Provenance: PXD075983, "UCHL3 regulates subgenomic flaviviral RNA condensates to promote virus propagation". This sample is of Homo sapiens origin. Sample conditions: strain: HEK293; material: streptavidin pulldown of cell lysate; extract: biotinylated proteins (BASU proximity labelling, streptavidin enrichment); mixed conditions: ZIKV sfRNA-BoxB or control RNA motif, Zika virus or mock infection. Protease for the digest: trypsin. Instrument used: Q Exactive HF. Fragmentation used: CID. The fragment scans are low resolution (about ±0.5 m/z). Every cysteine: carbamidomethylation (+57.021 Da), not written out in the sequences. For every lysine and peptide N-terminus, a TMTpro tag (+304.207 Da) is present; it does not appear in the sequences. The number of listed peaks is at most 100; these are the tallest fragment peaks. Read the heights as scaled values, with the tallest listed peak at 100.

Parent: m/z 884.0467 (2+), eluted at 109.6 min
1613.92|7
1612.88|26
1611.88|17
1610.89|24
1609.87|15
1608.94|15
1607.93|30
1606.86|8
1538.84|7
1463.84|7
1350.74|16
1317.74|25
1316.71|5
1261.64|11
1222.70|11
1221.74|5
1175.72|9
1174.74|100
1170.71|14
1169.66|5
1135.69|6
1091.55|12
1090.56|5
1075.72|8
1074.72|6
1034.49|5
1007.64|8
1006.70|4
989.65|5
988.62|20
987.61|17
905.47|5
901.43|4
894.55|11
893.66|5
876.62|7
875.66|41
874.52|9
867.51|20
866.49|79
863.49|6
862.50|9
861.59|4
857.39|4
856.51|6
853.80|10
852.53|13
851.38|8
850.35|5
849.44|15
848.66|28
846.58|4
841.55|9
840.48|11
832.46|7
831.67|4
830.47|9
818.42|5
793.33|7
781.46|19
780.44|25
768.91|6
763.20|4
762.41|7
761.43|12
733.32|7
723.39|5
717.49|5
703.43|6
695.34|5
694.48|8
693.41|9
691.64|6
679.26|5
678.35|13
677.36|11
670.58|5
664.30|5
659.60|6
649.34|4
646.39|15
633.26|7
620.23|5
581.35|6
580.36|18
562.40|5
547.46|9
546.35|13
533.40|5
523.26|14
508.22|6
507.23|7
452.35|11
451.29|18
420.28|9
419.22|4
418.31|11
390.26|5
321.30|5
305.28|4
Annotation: 451.29 -> y1 +K, 580.36 -> y2 +E, 693.41 -> y3 +L, 780.44 -> y4 +S, 893.66 -> y5 +L, 1006.70 -> y6 +L, 1221.74 -> y8 +SQ, 418.31 -> b1 +L, 546.35 -> b2 +Q, 633.26 -> b3 +S, 761.43 -> b4 +Q, 874.52 -> b5 +L, 987.61 -> b6 +L, 1074.72 -> b7 +S, 1316.71 -> b9 +LE, 562.40 -> y2-H2O, 988.62 -> y6-H2O, 856.51 -> b5-H2O, 1169.66 -> b8-H2O, 1170.71 -> b8-NH3, 390.26 -> a1, 733.32 -> a4, 846.58 -> a5, 419.22 -> b1 isotope, 581.35 -> y2 isotope
Peptide call: LQSQLLSLEK (moderate) or LQSQLLSIEK (very weak)
Observed mass: 1766.079 Da